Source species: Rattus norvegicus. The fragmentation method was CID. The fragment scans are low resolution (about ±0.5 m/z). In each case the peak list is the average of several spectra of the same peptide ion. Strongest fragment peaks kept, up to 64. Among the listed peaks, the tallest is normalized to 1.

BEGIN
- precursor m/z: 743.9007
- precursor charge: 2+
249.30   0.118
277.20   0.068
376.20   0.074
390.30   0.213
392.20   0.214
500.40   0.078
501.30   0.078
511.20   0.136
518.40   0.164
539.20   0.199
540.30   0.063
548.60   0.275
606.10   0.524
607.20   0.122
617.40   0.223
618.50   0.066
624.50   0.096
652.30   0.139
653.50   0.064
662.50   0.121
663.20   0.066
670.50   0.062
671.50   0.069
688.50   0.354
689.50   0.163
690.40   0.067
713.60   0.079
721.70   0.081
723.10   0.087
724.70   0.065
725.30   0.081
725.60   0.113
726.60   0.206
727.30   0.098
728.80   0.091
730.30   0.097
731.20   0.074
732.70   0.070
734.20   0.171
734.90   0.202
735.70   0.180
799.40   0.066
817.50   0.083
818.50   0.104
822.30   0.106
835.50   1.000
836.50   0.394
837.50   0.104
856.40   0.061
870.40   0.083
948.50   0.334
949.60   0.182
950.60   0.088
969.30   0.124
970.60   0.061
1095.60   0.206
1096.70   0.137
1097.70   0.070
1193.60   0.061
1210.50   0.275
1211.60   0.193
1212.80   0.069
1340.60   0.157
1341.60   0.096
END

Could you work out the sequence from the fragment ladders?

The precursor has m/z 743.9007 and charge 2+, which gives a neutral mass of 1485.787 Da.

The y ions, taken from the C-terminus, build up from water plus a proton (19.018):
y? 390.30: +371.28 = an unresolved gap
y? 518.40: +128.10 = K/Q
y? 617.40: +99.00 = V
y? 688.50: +71.10 = A
y? 835.50: +147.00 = F
y? 948.50: +113.00 = L/I
y? 1095.60: +147.10 = F
y? 1210.50: +114.90 = D
MH+ exceeds the last y ion by 276.29, corresponding to a gap that could be E + F, or E + M(+15.99), or L/I + Y

In the b series, reading runs from the N-terminus and begins at a proton (1.007):
b2 277.20: +276.19 = a gap that could be E + F, or E + M(+15.99), or L/I + Y
b3 392.20: +115.00 = D
b4 539.20: +147.00 = F
b5 652.30: +113.10 = L/I
b6 799.40: +147.10 = F
b7 870.40: +71.00 = A
b8 969.30: +98.90 = V
b? 1340.60: +371.30 = an unresolved gap
Between the last b ion and the whole peptide (MH+ - H2O): 128.18 = K/Q

Given the precursor mass, the b ion at 1340.60 and the y ion at 390.30 break bonds that are 243.10 apart: a gap that could be D + K/Q, or E + N, or G + W, or R + S

These steps get as far as <gap 276.19>DFLFAV(K/Q)<gap 243.10>(K/Q), leaving the gaps open. Mass does not tell L from I, so L stands for either.

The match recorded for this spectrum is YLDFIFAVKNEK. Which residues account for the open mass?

- YL: calculated 276.147, observed 276.19
- NE: calculated 243.086, observed 243.10
Whole peptide: calculated 1485.787 Da, measured 1485.787.

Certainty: high
Fragment annotation:
* 835.50 = y7
* 606.10 = y10^2
* 836.50 = y7 iso1
* 688.50 = y6
* 948.50 = y8
* 548.60 = y9^2
* 1210.50 = y10
* 617.40 = y5
* 392.20 = b3
* 390.30 = y3
* 1095.60 = y9
* 734.90 = prec-H2O^2
* 539.20 = b4
* 949.60 = y8 iso1
* 518.40 = y4
* 689.50 = y6 iso1
* 1340.60 = b11
* 652.30 = b5
* 1096.70 = y9 iso1
* 511.20 = a4
* 969.30 = b8
* 662.50 = y11^2
* 249.30 = a2
* 818.50 = y7-NH3
* 1341.60 = b11 iso1
* 817.50 = y7-H2O
* 870.40 = b7
* 501.30 = y4-NH3
* 500.40 = y4-H2O
* 277.20 = b2
* 618.50 = y5 iso1
* 799.40 = b6
* 540.30 = b4 iso1
* 670.50 = y6-H2O